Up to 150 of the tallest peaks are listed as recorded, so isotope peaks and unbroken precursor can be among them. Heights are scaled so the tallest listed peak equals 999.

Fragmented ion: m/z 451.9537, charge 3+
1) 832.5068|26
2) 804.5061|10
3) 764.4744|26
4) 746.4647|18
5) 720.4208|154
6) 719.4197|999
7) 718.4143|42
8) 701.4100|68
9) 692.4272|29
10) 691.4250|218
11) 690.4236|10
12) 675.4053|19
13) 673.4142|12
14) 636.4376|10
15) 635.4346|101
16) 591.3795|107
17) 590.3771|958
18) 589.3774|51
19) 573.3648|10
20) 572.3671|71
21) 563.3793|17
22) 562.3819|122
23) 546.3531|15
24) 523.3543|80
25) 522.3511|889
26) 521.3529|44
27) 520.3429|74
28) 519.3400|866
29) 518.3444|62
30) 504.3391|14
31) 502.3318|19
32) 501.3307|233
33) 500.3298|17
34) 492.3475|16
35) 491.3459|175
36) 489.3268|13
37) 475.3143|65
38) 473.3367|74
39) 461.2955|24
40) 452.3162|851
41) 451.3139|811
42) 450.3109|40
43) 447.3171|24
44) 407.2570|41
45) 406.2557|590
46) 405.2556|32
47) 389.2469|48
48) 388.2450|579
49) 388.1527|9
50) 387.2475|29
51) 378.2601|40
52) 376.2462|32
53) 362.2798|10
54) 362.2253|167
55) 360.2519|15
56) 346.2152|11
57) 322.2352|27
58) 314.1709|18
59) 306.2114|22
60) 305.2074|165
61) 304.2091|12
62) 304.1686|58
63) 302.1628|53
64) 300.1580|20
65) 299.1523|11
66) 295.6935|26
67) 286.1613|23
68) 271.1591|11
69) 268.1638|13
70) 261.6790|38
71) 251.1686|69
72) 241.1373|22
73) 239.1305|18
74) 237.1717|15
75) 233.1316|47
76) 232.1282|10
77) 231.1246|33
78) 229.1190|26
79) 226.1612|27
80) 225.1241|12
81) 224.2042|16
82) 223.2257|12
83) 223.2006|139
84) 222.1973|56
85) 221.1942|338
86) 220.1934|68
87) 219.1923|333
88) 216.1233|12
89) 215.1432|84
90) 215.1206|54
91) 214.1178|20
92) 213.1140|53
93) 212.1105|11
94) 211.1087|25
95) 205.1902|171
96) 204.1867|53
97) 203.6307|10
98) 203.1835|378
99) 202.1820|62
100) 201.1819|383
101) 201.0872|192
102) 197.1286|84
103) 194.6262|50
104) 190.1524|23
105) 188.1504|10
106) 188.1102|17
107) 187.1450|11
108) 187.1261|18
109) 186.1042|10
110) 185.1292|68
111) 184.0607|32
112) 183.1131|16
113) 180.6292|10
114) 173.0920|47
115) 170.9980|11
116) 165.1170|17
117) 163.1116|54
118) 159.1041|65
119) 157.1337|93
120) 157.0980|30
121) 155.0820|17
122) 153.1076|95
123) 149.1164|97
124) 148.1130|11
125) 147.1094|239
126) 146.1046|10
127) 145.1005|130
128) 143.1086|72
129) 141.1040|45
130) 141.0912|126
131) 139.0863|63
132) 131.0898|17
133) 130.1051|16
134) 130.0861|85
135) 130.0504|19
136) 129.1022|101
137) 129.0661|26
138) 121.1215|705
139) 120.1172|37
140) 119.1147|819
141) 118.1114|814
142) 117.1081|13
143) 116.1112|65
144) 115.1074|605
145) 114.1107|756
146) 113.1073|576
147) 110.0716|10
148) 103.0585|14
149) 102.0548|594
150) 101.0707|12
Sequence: [iTRAQ8plex]-TLAEIAK[iTRAQ8plex] (0.99)
Modified residues: an iTRAQ 8-plex tag on the N-terminus and an iTRAQ 8-plex tag on K7 | Molecular formula: C47[13C]14H108N14[15N]2O17 | Calculated monoisotopic mass: 1352.8489 Da | Mass error: -7.1 ppm | Share of listed intensity explained: 59% | Backbone bonds with an ion: 6 of 6 | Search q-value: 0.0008 | Stretches of unproven order: none
Annotated peaks:
226.1612 y1 2+
522.3511 y2
261.6790 y2 2+
635.4346 y3
764.4744 y4
406.2557 b1
519.3400 b2
590.3771 b3
719.4197 b4
832.5068 b5
504.3391 y2-H2O
746.4647 y4-H2O
501.3307 b2-H2O
572.3671 b3-H2O
701.4100 b4-H2O
378.2601 a1
491.3459 a2
562.3819 a3
691.4250 a4
804.5061 a5
173.0920 AE-CO internal
201.0872 AE internal
314.1709 LAE internal
102.0548 immonium E
113.1073 tag reporter
114.1107 tag reporter
115.1074 tag reporter
116.1112 tag reporter
117.1081 tag reporter
118.1114 tag reporter
119.1147 tag reporter
120.1172 tag reporter
121.1215 tag reporter
103.0585 immonium E M+1
407.2570 b1 M+1
492.3475 a2 M+1
502.3318 b2-H2O M+1
520.3429 b2 M+1
523.3543 y2 M+1
591.3795 b3 M+1
636.4376 y3 M+1
692.4272 a4 M+1
720.4208 b4 M+1

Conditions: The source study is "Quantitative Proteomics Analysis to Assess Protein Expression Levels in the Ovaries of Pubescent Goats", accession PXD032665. Sampled organism(s): Capra hircus. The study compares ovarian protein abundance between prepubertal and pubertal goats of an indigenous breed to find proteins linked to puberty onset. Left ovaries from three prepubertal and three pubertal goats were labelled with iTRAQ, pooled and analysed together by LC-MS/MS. Recorded for this sample: strain: Anhui white goat; material: ovary; itraq mix: prepubertal and pubertal ovaries. Proteolysis was carried out with trypsin. The instrument was Q Exactive HF.